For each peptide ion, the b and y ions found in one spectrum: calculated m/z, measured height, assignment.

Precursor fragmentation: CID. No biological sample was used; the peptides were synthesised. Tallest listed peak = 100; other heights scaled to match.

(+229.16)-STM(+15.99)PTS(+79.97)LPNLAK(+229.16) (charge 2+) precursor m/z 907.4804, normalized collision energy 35
317.202	4	b1
376.276	52	y1
418.250	13	b2
442.792	1	y6++
447.313	14	y2
526.291	1	y7++
560.397	10	y3
565.285	38	b3
576.815	3	y8++
625.341	3	y9++
662.338	4	b4
674.440	7	y4
698.859	3	y10++
749.383	16	y11++
763.386	12	b5
771.493	100	y5
884.577	80	y6
930.384	3	b6
1043.468	3	b7
1051.575	4	y7
1140.521	4	b8
1152.623	9	y8
1249.675	41	y9
1254.564	4	b9
1367.648	9	b10
1396.711	3	y10
1438.685	13	b11
1497.759	4	y11

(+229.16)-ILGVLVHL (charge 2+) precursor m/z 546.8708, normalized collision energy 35
269.161	32	y2
343.254	2	b1
368.229	6	y3
456.338	2	b2
481.313	100	y4
513.360	2	b3
612.428	12	b4
725.512	38	b5
750.487	2	y7
824.581	97	b6

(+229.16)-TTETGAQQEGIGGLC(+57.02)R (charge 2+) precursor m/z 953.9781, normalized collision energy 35
331.218	14	b1
335.150	4	y2
431.216	2	y8++
432.266	15	b2
448.234	3	y3
495.245	2	y9++
505.255	7	y4
561.308	52	b3
562.277	40	y5
623.304	2	y12++
662.356	22	b4
675.361	18	y6
719.377	24	b5
732.382	100	y7
788.873	4	y15++
790.414	32	b6
861.425	29	y8
918.473	47	b7
989.483	22	y9
1046.532	28	b8
1117.542	20	y10
1175.574	70	b9
1188.579	18	y11
1232.596	24	b10
1245.600	49	y12
1345.680	34	b11
1346.648	63	y13
1402.701	10	b12
1459.723	5	b13
1475.691	15	y14
1572.807	11	b14
1576.738	32	y15
1732.837	14	b15

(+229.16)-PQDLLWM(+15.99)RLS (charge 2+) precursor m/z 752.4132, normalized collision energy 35
375.235	1	y3
455.282	5	b2
522.270	2	y4
570.308	100	b3
589.305	2	y9++
643.350	28	b8++
683.393	7	b4
699.892	35	b9++
708.350	10	y5
796.477	17	b5
821.434	2	y6
934.518	53	y7
982.556	10	b6
1049.545	2	y8
1129.591	2	b7
1285.693	2	b8

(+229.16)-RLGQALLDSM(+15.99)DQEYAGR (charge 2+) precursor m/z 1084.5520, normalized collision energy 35
466.241	10	y4
723.342	57	y6
981.641	10	b7
997.496	5	b16++
1072.436	29	y9
1096.668	100	b8
1445.762	38	b11
1702.863	5	b13

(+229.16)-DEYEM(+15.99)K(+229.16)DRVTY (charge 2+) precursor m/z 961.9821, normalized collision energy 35
345.197	10	b1
474.240	5	b2
538.298	31	y4
579.313	3	y7++
637.303	3	b3
643.834	1	y8++
653.325	3	y5
693.337	100	b7++
725.366	5	y9++
766.346	12	b4
771.387	4	b8++
789.887	25	y10++
820.921	3	b9++
871.445	8	b10++
913.381	2	b5
1010.583	3	y6
1157.619	5	y7
1286.661	1	y8
1385.666	21	b7
1449.724	3	y9
1578.767	3	y10

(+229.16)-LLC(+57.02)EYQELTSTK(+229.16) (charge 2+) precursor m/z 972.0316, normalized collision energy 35
343.254	9	b1
376.276	74	y1
454.269	2	y6++
456.338	7	b2
477.323	5	y2
518.298	1	y7++
564.355	5	y3
599.829	5	y8++
616.369	10	b3
664.351	2	y9++
665.403	2	y4
744.366	6	y10++
745.412	6	b4
778.487	3	y5
800.908	11	y11++
907.530	48	y6
908.475	100	b5
1035.588	7	y7
1036.533	22	b6
1165.576	3	b7
1198.652	4	y8
1278.660	4	b8
1327.694	6	y9
1379.708	8	b9
1466.740	1	b10
1487.725	10	y10
1567.787	19	b11
1600.809	4	y11

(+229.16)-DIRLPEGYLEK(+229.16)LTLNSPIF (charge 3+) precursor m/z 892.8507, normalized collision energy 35
307.695	4	b3++
345.197	31	b1
376.223	15	y3
463.255	19	y4
477.285	19	b6++
587.327	8	b8++
614.382	12	b3
643.869	8	b9++
708.390	31	b10++
727.466	38	b4
752.453	12	y11++
791.430	23	y7
824.519	4	b5
833.984	4	y12++
943.561	38	b12++
953.562	8	b6
994.085	27	b13++
1010.583	8	b7
1050.627	19	b14++
1107.649	100	b15++
1110.135	8	y17++
1151.165	96	b16++
1166.677	88	y18++
1173.646	4	b8
1256.233	15	b18++
1261.772	42	y9

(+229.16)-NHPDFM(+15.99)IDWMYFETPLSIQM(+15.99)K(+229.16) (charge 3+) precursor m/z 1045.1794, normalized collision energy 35
344.213	3	b1
376.276	22	y1
420.714	3	b5++
426.247	1	y5++
481.272	11	b2
494.231	4	b6++
523.311	9	y2
531.315	16	y7++
550.773	2	b7++
578.325	1	b3
581.839	4	y8++
608.287	17	b8++
651.370	27	y3
693.352	17	b4
701.327	27	b9++
719.894	11	y10++
764.454	15	y4
766.847	52	b10++
801.426	7	y11++
840.420	9	b5
848.378	81	b11++
851.486	36	y5
866.946	6	y12++
921.913	36	b12++
959.986	12	y13++
964.570	15	y6
986.434	71	b13++
987.456	78	b6
1017.499	42	y14++
1036.958	12	b14++
1061.623	100	y7
1074.041	1	y15++
1085.484	12	b15++
1100.540	3	b7
1142.026	33	b16++
1147.559	2	y16++
1162.670	34	y8
1185.542	18	b17++
1215.567	14	b8
1221.093	5	y17++
1242.084	4	b18++
1278.607	2	y18++
1291.713	22	y9
1306.114	17	b19++
1327.133	2	y19++
1379.631	12	b20++
1395.663	3	y20++
1401.646	8	b9
1438.781	14	y10
1532.686	11	b10
1601.845	9	y11
1695.750	4	b11
1732.885	2	y12
1842.818	2	b12
1918.964	3	y13

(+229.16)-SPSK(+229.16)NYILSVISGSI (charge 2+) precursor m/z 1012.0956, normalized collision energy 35
317.202	2	b1
476.271	2	y5
501.287	1	b3
624.871	30	b7++
681.413	28	b8++
724.929	73	b9++
774.464	70	b10++
831.006	100	b11++
858.545	3	b4
874.522	49	b12++
903.032	17	b13++
946.548	49	b14++
972.588	3	b5
1135.651	6	b6
1248.735	13	b7
1361.819	14	b8
1448.851	4	b9
1547.920	4	b10
1661.004	2	b11
1706.989	4	y14

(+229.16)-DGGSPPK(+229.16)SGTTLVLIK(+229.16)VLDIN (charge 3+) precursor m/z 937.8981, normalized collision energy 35
345.197	23	b1
459.240	8	b3
546.272	23	b4
549.321	15	b7++
592.837	15	b8++
621.348	8	b9++
671.872	15	b10++
684.955	15	y10++
722.396	38	b11++
778.938	77	b12++
786.003	8	y12++
814.513	38	y13++
828.472	92	b13++
858.029	31	y14++
885.014	100	b14++
941.556	8	b15++
1036.658	8	y15++
1043.666	23	y7
1085.185	15	y16++
1120.185	23	b16++
1133.711	31	y17++
1156.750	31	y8
1169.719	31	b17++
1205.738	31	y19++
1226.261	31	b18++
1234.249	31	y20++
1255.819	15	y9
1283.775	23	b19++

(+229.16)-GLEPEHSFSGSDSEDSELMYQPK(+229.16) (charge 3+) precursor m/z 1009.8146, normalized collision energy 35
301.197	1	y3++
376.276	27	y1
400.276	2	b2
446.740	6	b6++
448.249	1	y5++
473.328	56	y2
490.256	6	b7++
504.791	3	y6++
529.318	16	b3
563.790	3	b8++
569.312	1	y7++
601.387	12	y3
607.306	3	b9++
612.828	1	y8++
626.371	5	b4
635.817	2	b10++
670.342	5	y9++
679.333	2	b11++
734.863	8	y10++
736.846	16	b12++
755.414	13	b5
764.450	29	y4
778.379	2	y11++
780.362	8	b13++
835.893	7	y12++
844.884	10	b14++
879.409	6	y13++
892.473	15	b6
895.491	27	y5
902.397	38	b15++
907.919	5	y14++
945.913	58	b16++
951.435	9	y15++
979.505	22	b7
1010.435	7	b17++
1024.970	2	y16++
1066.977	76	b18++
1068.486	16	y17++
1126.573	7	b8
1132.497	56	b19++
1137.015	6	y18++
1137.618	6	y7
1201.536	3	y19++
1213.605	20	b9
1224.650	10	y8
1250.063	13	y20++
1270.627	5	b10
1278.058	100	b21++
1326.584	2	b22++
1339.677	7	y9
1357.659	2	b11
1371.126	2	y22++
1468.719	2	y10
1472.686	6	b12
1555.751	5	y11
1559.718	2	b13
1688.760	2	b14
1803.787	1	b15